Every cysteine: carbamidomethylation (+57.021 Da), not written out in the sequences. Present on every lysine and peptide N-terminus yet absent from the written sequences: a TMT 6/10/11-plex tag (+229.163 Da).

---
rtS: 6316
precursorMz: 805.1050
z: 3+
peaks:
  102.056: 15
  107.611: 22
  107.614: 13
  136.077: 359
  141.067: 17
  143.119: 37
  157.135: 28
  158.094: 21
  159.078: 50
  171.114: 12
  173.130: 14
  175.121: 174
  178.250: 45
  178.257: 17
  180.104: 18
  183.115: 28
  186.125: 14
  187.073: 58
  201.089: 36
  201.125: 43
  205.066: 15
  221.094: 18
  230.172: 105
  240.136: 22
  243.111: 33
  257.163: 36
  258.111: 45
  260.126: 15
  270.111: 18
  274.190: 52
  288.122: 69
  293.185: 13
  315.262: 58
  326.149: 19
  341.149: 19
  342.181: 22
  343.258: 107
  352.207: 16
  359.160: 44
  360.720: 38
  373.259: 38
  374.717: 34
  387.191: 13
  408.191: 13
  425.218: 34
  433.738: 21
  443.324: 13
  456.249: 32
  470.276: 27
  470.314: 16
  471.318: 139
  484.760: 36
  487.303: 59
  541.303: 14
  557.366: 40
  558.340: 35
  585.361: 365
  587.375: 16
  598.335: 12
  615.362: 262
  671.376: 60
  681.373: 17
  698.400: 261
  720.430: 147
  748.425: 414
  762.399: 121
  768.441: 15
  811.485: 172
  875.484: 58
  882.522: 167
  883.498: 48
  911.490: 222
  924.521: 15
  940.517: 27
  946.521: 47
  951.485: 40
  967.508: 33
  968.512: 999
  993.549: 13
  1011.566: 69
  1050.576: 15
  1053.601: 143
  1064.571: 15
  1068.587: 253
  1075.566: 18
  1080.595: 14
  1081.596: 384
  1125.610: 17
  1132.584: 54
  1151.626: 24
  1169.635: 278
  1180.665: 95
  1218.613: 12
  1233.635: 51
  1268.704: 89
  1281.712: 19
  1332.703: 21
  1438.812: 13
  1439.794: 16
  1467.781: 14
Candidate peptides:
#1 IQNYYGIVTGEAIM[Oxidation]GANVVR - 0.99
Mods: oxidation on M14; Chemical formula: C104[13C]4H174N27[15N]O32S; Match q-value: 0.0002; Measured neutral mass: 2412.293 Da
Ions assigned:
m/z 102.056: immonium E
m/z 136.077: immonium Y
m/z 141.067: internal-TG-H2O
m/z 143.119: internal-GI-CO
m/z 158.094: y1-NH3
m/z 159.078: internal-TG
m/z 171.114: internal-GI
m/z 173.130: internal-VT-CO
m/z 175.121: y1
m/z 183.115: internal-VT-H2O
m/z 187.073: internal-GE
m/z 201.089: internal-EA
m/z 201.125: internal-VT
m/z 205.066: internal-M[Oxidation]G
m/z 221.094: internal-YG
m/z 230.172: tag ion
m/z 243.111: internal-QN
m/z 257.163: y2-NH3
m/z 258.111: internal-GEA
m/z 270.111: internal-TGE-H2O
m/z 274.190: y2
m/z 288.122: internal-TGE
m/z 315.262: a1
m/z 342.181: internal-GANV
m/z 343.258: b1
m/z 359.160: internal-TGEA
m/z 373.259: y3
m/z 387.191: internal-VTGE
m/z 443.324: a2
m/z 470.276: y4-NH3
m/z 471.318: b2
m/z 487.303: y4
m/z 557.366: a3
m/z 558.340: y5
m/z 585.361: b3
m/z 598.335: y6-NH3
m/z 615.362: y6
m/z 698.400: y7-CH4SO
m/z 720.430: a4
m/z 748.425: b4
m/z 762.399: y7
m/z 811.485: y8-CH4SO
m/z 875.484: y8
m/z 882.522: y9-CH4SO
m/z 883.498: a5
m/z 911.490: b5
m/z 940.517: a6
m/z 946.521: y9
m/z 951.485: b6-NH3
m/z 968.512: b6
m/z 1011.566: y10-CH4SO
m/z 1053.601: a7
m/z 1064.571: b7-NH3
m/z 1068.587: y11-CH4SO
m/z 1075.566: y10
m/z 1081.596: b7
m/z 1132.584: y11
m/z 1169.635: y12-CH4SO
m/z 1180.665: b8
m/z 1233.635: y12
m/z 1268.704: y13-CH4SO
m/z 1281.712: b9
m/z 1332.703: y13
m/z 1438.812: y15-CH4SO
m/z 1439.794: a11
m/z 1467.781: b11

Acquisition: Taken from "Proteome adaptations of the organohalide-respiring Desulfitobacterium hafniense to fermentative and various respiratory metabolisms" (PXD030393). The sample was prepared from Desulfitobacterium hafniense DCB-2. Experimental condition: strain: DCB-2; material: cells; extract: OFF-Gel peptide fraction; fraction: 07. Cleaved with trypsin. Mass spectrometer: Orbitrap Fusion Lumos. Fragmentation method: HCD.